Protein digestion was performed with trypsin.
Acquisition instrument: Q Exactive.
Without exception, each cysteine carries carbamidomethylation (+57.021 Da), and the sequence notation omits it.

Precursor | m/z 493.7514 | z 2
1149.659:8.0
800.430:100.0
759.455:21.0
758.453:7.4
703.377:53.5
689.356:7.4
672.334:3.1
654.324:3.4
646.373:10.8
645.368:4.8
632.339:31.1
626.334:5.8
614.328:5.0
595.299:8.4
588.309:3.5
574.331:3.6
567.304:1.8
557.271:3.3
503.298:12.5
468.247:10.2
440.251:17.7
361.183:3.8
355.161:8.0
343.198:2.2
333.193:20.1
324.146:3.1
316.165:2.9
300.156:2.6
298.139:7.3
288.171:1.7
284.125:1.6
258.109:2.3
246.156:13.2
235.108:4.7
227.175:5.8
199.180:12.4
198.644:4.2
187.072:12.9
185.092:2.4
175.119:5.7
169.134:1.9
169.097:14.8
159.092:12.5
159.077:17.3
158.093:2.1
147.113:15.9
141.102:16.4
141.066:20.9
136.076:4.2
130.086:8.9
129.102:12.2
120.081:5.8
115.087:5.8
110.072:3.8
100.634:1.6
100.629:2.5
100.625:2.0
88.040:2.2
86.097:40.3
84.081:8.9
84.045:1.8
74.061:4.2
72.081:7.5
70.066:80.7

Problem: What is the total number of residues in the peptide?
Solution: Number of residues: 9.

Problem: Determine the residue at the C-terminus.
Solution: Lysine (K)

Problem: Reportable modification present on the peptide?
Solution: None to report.

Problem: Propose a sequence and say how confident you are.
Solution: ADPAEGLWK, probability 99%

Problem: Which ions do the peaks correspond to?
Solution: 147.11 [y1+], 333.19 [y2+], 503.30 [y4+], 632.34 [y5+], 703.38 [y6+], 800.43 [y7+], 187.07 [b2+], 284.13 [b3+], 355.16 [b4+], 129.10 [y1-H2O+], 130.09 [y1-NH3+], 316.17 [y2-NH3+], 614.33 [y5-H2O+], 159.08 [a2+], 141.10 [int PA-CO], 169.10 [int PA], 258.11 [int AEG], 298.14 [int PAE], 300.16 [int EGL], 468.25 [int PAEGL], 654.32 [int PAEGLW], 70.07 [imm(P)], 84.05 [imm(E-H2O)], 84.08 [imm(K-NH3)], 86.10 [imm(L/I)], 88.04 [imm(D)], 159.09 [imm(W)]